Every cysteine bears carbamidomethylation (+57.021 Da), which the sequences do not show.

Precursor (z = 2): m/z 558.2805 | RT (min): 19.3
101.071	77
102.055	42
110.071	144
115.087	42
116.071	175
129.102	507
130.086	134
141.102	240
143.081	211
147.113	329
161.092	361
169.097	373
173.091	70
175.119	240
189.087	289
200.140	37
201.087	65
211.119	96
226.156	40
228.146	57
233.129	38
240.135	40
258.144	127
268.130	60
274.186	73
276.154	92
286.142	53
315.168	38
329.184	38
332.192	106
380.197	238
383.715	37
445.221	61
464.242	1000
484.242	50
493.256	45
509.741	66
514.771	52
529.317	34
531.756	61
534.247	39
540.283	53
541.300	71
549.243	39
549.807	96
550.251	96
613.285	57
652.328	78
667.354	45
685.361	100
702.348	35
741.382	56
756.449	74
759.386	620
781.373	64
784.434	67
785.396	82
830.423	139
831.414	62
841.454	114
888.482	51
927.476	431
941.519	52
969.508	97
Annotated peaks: 147.113 = y1, 276.154 = y2, 759.386 = y6, 380.197 = y6++, 830.423 = y7, 927.476 = y8, 464.242 = y8++, 189.087 = b2, 286.142 = b3, 129.102 = y1-H2O, 130.086 = y1-NH3, 741.382 = y6-H2O, 268.130 = b3-H2O, 161.092 = a2, 258.144 = a3, 141.102 = PA-CO internal, 169.097 = PA internal, 226.156 = PK internal, 484.242 = PKEE internal, 613.285 = PKEEE internal, 652.328 = PAPKEE internal, 102.055 = immonium E
Potential peptides:
#1 STPAPKEEEK, probability 99%
Modified residues: none
Elemental formula: C47H78N12O19
Mass error: -3.7 ppm
Protein: E3 ubiquitin-protein ligase UBR5 (UBR5, O95071)
Neutral mass: 1114.546 Da

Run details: Derived from Homo sapiens. Sample details: material: cell line; strain: TYKNUCP. The proteins underwent trypsin digestion. How were the ions fragmented? By HCD.